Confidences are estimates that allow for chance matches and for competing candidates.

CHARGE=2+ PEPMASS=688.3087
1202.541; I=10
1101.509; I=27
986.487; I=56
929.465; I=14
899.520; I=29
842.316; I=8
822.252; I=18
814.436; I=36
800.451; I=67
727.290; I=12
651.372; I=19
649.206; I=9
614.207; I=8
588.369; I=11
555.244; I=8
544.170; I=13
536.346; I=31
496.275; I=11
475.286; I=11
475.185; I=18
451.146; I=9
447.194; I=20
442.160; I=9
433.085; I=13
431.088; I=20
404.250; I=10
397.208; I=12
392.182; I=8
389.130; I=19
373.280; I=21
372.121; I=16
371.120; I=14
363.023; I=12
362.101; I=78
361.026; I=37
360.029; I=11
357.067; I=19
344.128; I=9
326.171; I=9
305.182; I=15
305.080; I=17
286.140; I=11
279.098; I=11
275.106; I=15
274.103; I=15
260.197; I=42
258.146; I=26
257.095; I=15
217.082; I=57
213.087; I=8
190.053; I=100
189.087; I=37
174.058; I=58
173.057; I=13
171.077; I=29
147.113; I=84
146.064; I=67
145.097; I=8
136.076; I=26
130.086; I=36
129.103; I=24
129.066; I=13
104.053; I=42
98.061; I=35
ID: [Acetyl]-MTDGDYDYLIK
Estimated probability: 99%
Other possibilities: none
Mods: acetylation on the N-terminus
Chemical formula: C61H90N12O22S
Share of listed intensity explained: 54%
From protein: Ras-related protein Rab-27B (RAB27B, O00194)
Protein positions: 1-11
Organism: Homo sapiens
Measured neutral mass: 1374.603 Da
Residues whose order the peaks leave open: none
Labelled peaks:
147.11  y1
260.20  y2
373.28  y3
536.35  y4
651.37  y5
814.44  y6
929.47  y7
986.49  y8
1101.51  y9
174.06  b1
275.11  b2
129.10  y1-H2O
130.09  y1-NH3
257.10  b2-H2O
372.12  b3-H2O
544.17  b5-H2O
822.25  b7-H2O
146.06  a1
173.06  DG internal
189.09  TD-CO internal
217.08  TD internal
274.10  TDG internal
279.10  DY internal
389.13  TDGD internal
392.18  DYL internal
442.16  YDY internal
451.15  DGDY internal
555.24  YDYL internal
104.05  imm. M
136.08  imm. Y

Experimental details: The origin of the sample is Homo sapiens. Experimental condition: material: erythroid cells differentiated from umbilical cord blood; fraction: SCX fraction 2; method: label-free, Q Exactive. Digestion was done with trypsin. The method of fragmentation was HCD.